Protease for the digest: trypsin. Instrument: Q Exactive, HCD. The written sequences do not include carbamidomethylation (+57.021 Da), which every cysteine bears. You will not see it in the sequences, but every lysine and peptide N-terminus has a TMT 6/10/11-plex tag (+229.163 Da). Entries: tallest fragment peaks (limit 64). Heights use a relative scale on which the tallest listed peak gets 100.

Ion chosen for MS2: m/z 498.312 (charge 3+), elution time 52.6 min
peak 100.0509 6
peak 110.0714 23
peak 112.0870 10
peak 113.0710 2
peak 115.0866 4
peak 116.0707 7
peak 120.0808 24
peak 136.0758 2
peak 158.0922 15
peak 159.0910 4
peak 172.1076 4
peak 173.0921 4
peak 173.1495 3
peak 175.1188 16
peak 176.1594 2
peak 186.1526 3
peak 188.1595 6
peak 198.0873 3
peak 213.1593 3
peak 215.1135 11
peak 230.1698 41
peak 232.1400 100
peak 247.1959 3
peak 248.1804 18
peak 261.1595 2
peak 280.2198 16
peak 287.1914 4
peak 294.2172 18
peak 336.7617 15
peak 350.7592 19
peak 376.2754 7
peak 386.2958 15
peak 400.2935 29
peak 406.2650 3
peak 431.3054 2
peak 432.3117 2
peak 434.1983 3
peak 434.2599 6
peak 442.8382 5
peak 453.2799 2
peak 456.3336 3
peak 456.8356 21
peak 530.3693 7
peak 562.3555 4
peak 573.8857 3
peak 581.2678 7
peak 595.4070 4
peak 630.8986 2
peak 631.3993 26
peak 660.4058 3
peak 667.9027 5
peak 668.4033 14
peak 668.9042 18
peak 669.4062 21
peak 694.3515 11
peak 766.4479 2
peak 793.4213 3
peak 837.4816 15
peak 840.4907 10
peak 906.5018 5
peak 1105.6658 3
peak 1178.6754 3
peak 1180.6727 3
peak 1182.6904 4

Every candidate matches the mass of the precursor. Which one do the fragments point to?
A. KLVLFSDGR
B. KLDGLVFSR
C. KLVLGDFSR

Select A (KLVLFSDGR). Match counts for b and y ions: 14 for A, 5 for B and 9 for C.

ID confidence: 0.99
Assigned peaks: 112.0870 Imm-R-NH3, 120.0808 Imm-F, 158.0922 y(1)-NH3+, 175.1188 y(1)+, 213.1593 LV internal, 215.1135 y(2)-NH3+, 230.1698 cleaved tag, 232.1400 y(2)+, 261.1595 LF internal, 294.2172 b(1)++, 350.7592 b(2)++, 400.2935 b(3)++, 434.1983 y(4)+, 456.8356 b(4)++, 530.3693 b(5)++, 573.8857 b(6)++, 581.2678 y(5)+, 631.3993 b(7)++, 694.3515 y(6)+, 793.4213 y(7)+, 906.5018 y(8)+